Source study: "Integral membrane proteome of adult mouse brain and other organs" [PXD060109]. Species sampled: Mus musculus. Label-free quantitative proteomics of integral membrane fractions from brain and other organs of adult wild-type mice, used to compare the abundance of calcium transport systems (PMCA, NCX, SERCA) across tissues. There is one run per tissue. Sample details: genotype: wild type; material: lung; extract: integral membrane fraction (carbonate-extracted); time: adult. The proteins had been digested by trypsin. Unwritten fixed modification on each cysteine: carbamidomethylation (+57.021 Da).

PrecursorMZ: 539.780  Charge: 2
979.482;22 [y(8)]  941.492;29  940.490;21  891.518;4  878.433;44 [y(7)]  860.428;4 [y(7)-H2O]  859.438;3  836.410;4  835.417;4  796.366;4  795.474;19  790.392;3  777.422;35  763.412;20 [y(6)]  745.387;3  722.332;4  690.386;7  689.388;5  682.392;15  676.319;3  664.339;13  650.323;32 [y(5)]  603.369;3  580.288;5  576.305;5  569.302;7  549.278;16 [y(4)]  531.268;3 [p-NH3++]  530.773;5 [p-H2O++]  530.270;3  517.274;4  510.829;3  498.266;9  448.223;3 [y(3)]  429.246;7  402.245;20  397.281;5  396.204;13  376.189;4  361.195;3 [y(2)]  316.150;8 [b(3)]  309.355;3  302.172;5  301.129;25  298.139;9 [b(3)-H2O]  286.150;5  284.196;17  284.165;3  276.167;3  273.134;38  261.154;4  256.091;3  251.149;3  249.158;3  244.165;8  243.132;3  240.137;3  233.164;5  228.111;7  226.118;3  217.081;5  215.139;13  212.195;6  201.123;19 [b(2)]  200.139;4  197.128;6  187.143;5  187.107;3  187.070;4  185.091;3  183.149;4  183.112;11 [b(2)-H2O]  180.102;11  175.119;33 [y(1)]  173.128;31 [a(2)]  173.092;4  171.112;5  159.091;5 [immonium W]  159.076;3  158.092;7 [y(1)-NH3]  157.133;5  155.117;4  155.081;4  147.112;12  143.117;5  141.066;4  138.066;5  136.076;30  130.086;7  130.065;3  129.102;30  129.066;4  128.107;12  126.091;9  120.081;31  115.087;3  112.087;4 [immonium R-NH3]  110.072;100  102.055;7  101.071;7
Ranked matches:
1) VTDLTTSWR 0.99
PTMs: none
Formula: C47H75N13O16
Calculated mass: 1077.5455 Da
Share of listed intensity explained: 27%
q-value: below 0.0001
Measured neutral mass: 1077.545 Da
Order not fixed by the main ion series: none